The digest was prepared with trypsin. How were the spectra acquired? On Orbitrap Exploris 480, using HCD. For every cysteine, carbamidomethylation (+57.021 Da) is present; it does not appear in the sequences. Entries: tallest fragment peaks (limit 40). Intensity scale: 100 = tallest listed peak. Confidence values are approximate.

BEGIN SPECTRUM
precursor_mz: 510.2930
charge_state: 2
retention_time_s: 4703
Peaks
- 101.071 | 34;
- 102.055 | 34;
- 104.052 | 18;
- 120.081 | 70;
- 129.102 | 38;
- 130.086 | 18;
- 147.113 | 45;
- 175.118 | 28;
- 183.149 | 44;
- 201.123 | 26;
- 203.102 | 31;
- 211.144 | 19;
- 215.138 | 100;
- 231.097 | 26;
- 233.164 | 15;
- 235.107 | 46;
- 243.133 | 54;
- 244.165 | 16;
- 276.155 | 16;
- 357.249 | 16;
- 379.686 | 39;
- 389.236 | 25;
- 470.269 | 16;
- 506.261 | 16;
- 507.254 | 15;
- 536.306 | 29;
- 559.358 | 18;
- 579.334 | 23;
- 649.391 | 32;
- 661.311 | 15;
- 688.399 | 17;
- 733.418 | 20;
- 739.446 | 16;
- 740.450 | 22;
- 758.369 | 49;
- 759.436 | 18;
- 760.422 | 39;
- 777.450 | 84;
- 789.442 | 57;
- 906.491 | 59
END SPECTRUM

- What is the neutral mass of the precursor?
  M = (m/z − 1.00728) × 2 = 1018.571 Da.

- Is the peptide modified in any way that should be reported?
  No modifications to list.

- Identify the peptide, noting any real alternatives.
  LEQLFLEK - 0.99

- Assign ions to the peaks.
  imm. Q = 101.071, imm. E = 102.055, imm. F = 120.081, y1-18 = 129.102, y1-17 = 130.086, y1 = 147.113, a2 = 215.138, b2 = 243.133, y2 = 276.155, y3 = 389.236, y4 = 536.306, y5 = 649.391, y6-18 = 759.436, y6-17 = 760.422, y6 = 777.450, y7 = 906.491

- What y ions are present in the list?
  y1, y2, y3, y4, y5, y6 and y7.